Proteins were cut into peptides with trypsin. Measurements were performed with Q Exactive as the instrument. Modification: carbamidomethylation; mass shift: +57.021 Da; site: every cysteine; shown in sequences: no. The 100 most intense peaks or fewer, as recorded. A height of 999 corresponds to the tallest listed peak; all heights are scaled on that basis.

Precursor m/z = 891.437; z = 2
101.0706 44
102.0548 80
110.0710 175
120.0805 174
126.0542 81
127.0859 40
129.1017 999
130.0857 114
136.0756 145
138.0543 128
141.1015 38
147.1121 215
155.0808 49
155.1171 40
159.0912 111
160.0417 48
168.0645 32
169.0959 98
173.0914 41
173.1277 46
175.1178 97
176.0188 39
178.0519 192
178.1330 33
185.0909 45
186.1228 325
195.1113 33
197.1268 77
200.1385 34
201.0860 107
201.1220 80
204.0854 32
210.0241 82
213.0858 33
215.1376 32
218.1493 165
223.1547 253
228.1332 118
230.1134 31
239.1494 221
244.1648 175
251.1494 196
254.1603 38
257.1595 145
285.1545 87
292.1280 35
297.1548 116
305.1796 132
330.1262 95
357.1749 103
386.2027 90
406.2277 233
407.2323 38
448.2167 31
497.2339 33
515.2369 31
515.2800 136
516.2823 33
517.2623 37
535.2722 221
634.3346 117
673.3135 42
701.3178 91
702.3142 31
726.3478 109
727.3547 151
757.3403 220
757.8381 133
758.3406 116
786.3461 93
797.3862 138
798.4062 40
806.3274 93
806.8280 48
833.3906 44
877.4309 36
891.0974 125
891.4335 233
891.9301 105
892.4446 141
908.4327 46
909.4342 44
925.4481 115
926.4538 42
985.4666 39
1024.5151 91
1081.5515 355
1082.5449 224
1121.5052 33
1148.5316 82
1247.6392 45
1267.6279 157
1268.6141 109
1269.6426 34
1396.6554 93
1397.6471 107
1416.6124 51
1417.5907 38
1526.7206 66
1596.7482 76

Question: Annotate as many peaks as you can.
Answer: 147.1121 (y1 +K); 218.1493 (y2 +A); 305.1796 (y3 +S); 406.2277 (y4 +T); 535.2722 (y5 +E); 634.3346 (y6 +V); 797.3862 (y7 +Y); 925.4481 (y8 +Q); 1024.5151 (y9 +V); 1081.5515 (y10 +G); 1267.6279 (y11 +W); 1396.6554 (y12 +E); 1596.7482 (y14 +AE); 186.1228 (b2 +GK); 257.1595 (b3 +A); 386.2027 (b4 +E); 515.2369 (b5 +E); 701.3178 (b6 +W); 985.4666 (b9 +GVQ); 1148.5316 (b10 +Y); 129.1017 (y1-H2O); 130.0857 (y1-NH3); 200.1385 (y2-H2O); 201.1220 (y2-NH3); 517.2623 (y5-H2O); 908.4327 (y8-NH3); 169.0959 (b2-NH3); 239.1494 (b3-H2O); 497.2339 (b5-H2O); 891.4335 (p++); 285.1545 (GVQ internal); 330.1262 (AEE internal); 448.2167 (GVQY internal); 101.0706 (Imm-Q); 102.0548 (Imm-E); 136.0756 (Imm-Y); 159.0912 (Imm-W); 407.2323 (y4 iso1); 891.9301 (p++ iso1); 909.4342 (y8-NH3 iso1); 926.4538 (y8 iso1); 1397.6471 (y12 iso1)

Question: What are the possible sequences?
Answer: GKAEEWGVQYVETSAK
Conf.: 0.99
Not ruled out: none

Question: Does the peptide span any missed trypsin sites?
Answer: 1, on the C-terminal side of K2.